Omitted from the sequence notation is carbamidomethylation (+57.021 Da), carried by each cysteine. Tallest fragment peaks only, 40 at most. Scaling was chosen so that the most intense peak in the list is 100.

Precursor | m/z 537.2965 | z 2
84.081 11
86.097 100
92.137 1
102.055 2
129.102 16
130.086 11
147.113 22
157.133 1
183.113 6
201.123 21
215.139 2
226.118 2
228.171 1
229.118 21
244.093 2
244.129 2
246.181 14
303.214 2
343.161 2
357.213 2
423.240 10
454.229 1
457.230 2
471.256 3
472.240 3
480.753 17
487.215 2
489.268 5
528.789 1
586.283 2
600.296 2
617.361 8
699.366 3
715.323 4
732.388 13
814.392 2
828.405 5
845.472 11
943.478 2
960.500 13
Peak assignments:
y1+ +K	147.113
y2+ +V	246.181
y4+ +NE	489.268
y5+ +K	617.361
y6+ +D	732.388
y7+ +L	845.472
y7++	423.240
y8+ +D	960.500
y8++	480.753
b2+ +ID	229.118
b4+ +LD	457.230
b6+ +KN	699.366
b7+ +E	828.405
y1-H2O+	129.102
y1-NH3+	130.086
y2-H2O+	228.171
y3-H2O+	357.213
y4-H2O+	471.256
y4-NH3+	472.240
y8-NH3+	943.478
a2+	201.123
internal NE	244.093
internal DK	244.129
internal NEV	343.161
internal DKNE	487.215
immonium K-NH3	84.081
immonium L/I	86.097
immonium E	102.055
Rank 1: IDLDKNEVK
Probability correct: 99%
Modifications: none | Formula: C46H80N12O17 | Error: +1.9 ppm | Share of listed intensity explained: 92% | Bonds covered: 8 of 8 | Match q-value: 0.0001 | Neutral mass: 1072.578 Da | Residues the ladder does not order: none

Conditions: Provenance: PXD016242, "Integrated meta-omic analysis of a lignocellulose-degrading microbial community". Recorded for this sample: organism: SEM1b microbial consortium (Ruminiclostridium thermocellum, Coprothermobacter proteolyticus, Methanothermobacter thermautotrophicus and others); material: cells from culture; medium: spruce cellulose medium; time: 23 h. The peptides result from digestion with trypsin. Spectra from Q Exactive, fragmentation method HCD.